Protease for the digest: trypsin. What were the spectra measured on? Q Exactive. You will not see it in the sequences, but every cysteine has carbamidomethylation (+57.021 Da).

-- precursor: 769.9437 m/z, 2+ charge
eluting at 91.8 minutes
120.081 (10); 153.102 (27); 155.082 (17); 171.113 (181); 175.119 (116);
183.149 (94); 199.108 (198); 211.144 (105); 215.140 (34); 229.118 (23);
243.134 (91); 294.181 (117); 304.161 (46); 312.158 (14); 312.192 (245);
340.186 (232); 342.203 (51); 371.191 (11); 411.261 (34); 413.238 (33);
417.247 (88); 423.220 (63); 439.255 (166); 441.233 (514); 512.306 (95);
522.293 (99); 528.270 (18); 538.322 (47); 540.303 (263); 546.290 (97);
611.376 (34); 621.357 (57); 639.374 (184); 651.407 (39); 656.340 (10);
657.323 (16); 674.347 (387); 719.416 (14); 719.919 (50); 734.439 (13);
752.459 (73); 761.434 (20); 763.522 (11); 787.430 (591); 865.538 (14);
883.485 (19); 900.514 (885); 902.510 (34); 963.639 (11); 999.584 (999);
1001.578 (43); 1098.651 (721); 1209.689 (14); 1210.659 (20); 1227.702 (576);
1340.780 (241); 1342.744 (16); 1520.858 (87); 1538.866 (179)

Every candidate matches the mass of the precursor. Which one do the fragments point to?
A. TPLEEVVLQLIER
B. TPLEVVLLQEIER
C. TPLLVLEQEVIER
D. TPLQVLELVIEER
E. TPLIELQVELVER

The answer is B, TPLEVVLLQEIER. Tally of matched b and y ions: 10 for A, 19 for B, 8 for C, 8 for D and 7 for E.

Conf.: 99%
Identified fragments: y1 = 175.119; y2 = 304.161; y3 = 417.247; y4 = 546.290; y5 = 674.347; y6 = 787.430; y7 = 900.514; y8 = 999.584; y9 = 1098.651; y10 = 1227.702; y11 = 1340.780; y12(2+) = 719.416; b2 = 199.108; b3 = 312.192; b4 = 441.233; b5 = 540.303; b6 = 639.374; b7 = 752.459; b8 = 865.538; y5-18 = 656.340; y5-17 = 657.323; y7-17 = 883.485; y10-18 = 1209.689; y10-17 = 1210.659; b3-18 = 294.181; b4-18 = 423.220; b5-18 = 522.293; b6-18 = 621.357; b7-18 = 734.439; a2 = 171.113; a4 = 413.238; a5 = 512.306; a6 = 611.376; precursor-17(2+) = 761.434; int PL-28 = 183.149; int PL = 211.144; int LE-28 = 215.140; int EV = 229.118; int LE = 243.134; int PLE = 340.186; int LEV = 342.203; int LQE = 371.191; int PLEV = 439.255; int PLEVV = 538.322; int PLEVVL = 651.407